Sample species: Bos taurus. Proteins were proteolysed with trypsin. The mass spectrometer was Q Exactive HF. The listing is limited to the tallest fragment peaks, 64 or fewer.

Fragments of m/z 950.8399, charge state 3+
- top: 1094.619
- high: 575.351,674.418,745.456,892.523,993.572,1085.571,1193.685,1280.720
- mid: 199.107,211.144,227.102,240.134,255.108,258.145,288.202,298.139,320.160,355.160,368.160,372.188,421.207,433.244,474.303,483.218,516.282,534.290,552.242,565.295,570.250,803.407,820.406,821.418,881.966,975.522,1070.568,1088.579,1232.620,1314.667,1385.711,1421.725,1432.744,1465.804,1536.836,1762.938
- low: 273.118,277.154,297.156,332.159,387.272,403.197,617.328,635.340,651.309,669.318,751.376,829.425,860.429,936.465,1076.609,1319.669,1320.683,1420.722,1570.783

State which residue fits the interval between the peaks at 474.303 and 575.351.
With a residue mass of 101.048, threonine (T) matches the gap of 101.048.

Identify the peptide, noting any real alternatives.
EKYLTWGPLPEAGQSVTTFAVTSVLR
Reliability: 0.99

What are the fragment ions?
199.107 int. PE-CO, 211.144 int. PL, 227.102 int. PE, 240.134 b2-H2O, 255.108 int. GQS-H2O, 258.145 b2, 273.118 int. GQS, 277.154 int. YL, 288.202 y2, 298.139 int. PEA, 320.160 int. TFA, 355.160 int. PEAG, 372.188 int. GQSV, 387.272 y3, 403.197 b3-H2O, 421.207 b3, 474.303 y4, 483.218 int. PEAGQ, 516.282 b4-H2O, 534.290 b4, 565.295 int. PLPEAG, 570.250 int. PEAGQS, 575.351 y5, 617.328 b5-H2O, 635.340 b5, 674.418 y6, 745.456 y7, 803.407 b6-H2O, 820.406 b15-H2O^2, 821.418 b6, 860.429 b7-H2O, 881.966 y17^2, 892.523 y8, 993.572 y9, 1070.568 b9-H2O, 1076.609 y10-H2O, 1088.579 b9, 1094.619 y10, 1193.685 y11, 1232.620 b23^2, 1280.720 y12, 1314.667 b11, 1385.711 b12, 1465.804 y14, 1536.836 y15, 1570.783 b14, 1762.938 y17

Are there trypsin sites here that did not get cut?
missed=1; after K2.

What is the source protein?
Ig-like domain-containing protein (A5D7Q2), residues 408 to 433; the same sequence is also encoded elsewhere (other genes: 1).